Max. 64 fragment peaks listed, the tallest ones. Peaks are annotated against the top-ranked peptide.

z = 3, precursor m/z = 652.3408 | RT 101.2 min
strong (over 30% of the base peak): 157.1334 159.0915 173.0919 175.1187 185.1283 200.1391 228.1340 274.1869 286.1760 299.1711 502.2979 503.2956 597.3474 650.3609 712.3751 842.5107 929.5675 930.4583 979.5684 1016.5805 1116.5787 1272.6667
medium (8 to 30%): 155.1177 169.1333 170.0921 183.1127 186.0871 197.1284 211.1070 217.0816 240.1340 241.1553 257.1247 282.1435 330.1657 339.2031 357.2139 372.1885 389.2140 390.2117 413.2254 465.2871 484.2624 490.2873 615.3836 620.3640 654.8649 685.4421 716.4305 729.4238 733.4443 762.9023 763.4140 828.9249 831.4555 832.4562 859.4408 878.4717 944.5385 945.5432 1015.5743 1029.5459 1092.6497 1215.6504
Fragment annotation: 175.1187: y1, 200.1391: a2, 211.1070: b2-NH3, 228.1340: b2, 257.1247: internal AGQ, 282.1435: b3-NH3, 299.1711: b3, 372.1885: internal QGVS, 413.2254: y3, 484.2624: y4, 597.3474: y5, 712.3751: y6, 828.9249: y16++, 859.4408: y7, 1029.5459: y9, 1116.5787: y10, 1215.6504: y11, 1272.6667: y12
Peptide call: NLAAGQQGVSVAFDLATHR
P(correct): 99%
Other candidates: none close
Elemental formula: C84H135N27O27; Calculated monoisotopic mass: 1954.0021 Da; Explained intensity: 34%; Bonds covered: 12 of 18; Protein match: Methylmalonyl-CoA mutase (SPO1105, Q5LUE9); Observed mass: 1954.001 Da; Order taken from the database: N1-L2, A4-Q7, V11-A12, T17-H18
Probable second peptide in the scan: TAIALDTILNQK (2+), giving 173.0919: b2, 286.1760: b3, 357.2139: b4, 389.2140: y3, 502.2979: y4, 615.3836: y5, 716.4305: y6, 831.4555: y7, 944.5385: y8, 1015.5743: y9

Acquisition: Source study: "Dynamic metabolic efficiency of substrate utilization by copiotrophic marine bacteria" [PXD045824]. Organisms in this study: Alteromonas macleodii and Ruegeria pomeroyi DSS-3. Enzymatic digestion was performed using trypsin. Mass spectrometer used: Orbitrap Fusion.